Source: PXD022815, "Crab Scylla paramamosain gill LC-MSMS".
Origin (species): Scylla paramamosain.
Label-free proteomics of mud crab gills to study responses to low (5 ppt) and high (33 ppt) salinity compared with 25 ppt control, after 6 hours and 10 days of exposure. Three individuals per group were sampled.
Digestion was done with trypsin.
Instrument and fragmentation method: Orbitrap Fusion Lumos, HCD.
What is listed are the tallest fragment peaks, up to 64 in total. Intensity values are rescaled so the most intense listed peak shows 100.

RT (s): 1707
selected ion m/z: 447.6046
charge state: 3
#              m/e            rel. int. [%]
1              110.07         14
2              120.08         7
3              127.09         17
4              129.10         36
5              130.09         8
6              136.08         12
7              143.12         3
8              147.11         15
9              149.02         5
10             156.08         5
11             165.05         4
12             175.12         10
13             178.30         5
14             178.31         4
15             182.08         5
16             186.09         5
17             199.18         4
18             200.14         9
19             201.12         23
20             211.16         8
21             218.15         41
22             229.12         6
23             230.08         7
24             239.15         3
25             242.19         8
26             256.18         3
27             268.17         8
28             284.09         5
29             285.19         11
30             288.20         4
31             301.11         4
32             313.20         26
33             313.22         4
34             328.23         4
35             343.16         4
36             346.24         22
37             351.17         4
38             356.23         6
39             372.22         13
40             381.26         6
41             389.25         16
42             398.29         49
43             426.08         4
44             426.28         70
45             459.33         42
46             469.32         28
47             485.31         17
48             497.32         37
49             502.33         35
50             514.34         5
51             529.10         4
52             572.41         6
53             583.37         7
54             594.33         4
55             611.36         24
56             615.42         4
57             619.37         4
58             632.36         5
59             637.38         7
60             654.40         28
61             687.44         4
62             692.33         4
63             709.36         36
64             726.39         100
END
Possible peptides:
* RVGIANDILK[+43.0058]AK | 90%
Modifications: carbamylation on K10
Molecular formula: C58H105N19O17
Theoretical neutral mass: 1339.7936 Da
Mass error: -1.2 ppm
Bond coverage: 10 of 11
Observed mass: 1339.792 Da
Assigned peaks: 147.11 [y1], 218.15 [y2], 389.25 [y3], 502.33 [y4], 615.42 [y5], 256.18 [b2], 313.20 [b3], 426.28 [b4], 497.32 [b5], 611.36 [b6], 726.39 [b7], 129.10 [y1-18], 130.09 [y1-17], 200.14 [y2-18], 201.12 [y2-17], 372.22 [y3-17], 485.31 [y4-17], 239.15 [b2-17], 120.08 [b2-17(2+)], 594.33 [b6-17], 709.36 [b7-17], 398.29 [a4], 469.32 [a5], 583.37 [a6], 186.09 [int(AN)], 229.12 [int(DI)], 230.08 [int(ND)], 285.19 [int(LK[+43.0058])], 301.11 [int(AND)], 343.16 [int(NDI)], 356.23 [int(LK[+43.0058]A)]